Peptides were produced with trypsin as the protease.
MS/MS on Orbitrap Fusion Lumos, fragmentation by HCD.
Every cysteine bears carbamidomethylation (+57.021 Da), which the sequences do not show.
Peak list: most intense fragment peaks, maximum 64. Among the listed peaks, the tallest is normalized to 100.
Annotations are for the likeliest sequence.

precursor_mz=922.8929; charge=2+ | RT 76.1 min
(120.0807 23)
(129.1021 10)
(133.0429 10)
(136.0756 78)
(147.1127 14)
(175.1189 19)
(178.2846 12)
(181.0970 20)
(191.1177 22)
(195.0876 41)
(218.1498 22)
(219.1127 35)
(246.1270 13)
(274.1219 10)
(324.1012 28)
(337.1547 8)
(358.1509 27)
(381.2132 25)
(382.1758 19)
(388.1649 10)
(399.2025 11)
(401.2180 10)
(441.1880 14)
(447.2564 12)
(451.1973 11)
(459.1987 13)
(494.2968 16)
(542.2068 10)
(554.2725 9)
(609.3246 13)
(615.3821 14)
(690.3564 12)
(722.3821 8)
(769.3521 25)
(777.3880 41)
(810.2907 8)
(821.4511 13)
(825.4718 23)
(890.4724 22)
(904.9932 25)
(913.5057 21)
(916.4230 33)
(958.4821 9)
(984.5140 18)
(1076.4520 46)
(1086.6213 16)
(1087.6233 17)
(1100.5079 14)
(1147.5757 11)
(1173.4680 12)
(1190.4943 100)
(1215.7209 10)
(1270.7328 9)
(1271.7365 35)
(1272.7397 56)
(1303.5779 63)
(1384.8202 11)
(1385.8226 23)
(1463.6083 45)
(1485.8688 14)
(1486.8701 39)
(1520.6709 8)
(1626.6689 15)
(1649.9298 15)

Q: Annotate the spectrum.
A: y1+ at 147.11 | y2+ at 218.15 | y3+ at 381.21 | y4+ at 494.30 | y5+ at 609.32 | y6+ at 769.35 | y7+ at 916.42 | y9+ at 1190.49 | y10+ at 1303.58 | y11+ at 1463.61 | y12+ at 1626.67 | b2+ at 219.11 | b3+ at 382.18 | b4+ at 542.21 | y1-H2O+ at 129.10 | y9-NH3+ at 1173.47 | a2+ at 191.12 | internal-CL-CO at 246.13 | internal-CL at 274.12 | internal-YC at 324.10 | internal-CLN at 388.16 | imm(F) at 120.08 | imm(C(cam)) at 133.04 | imm(Y) at 136.08

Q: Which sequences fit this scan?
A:
1. FAYCLNCFCDLYAK (confidence 0.99)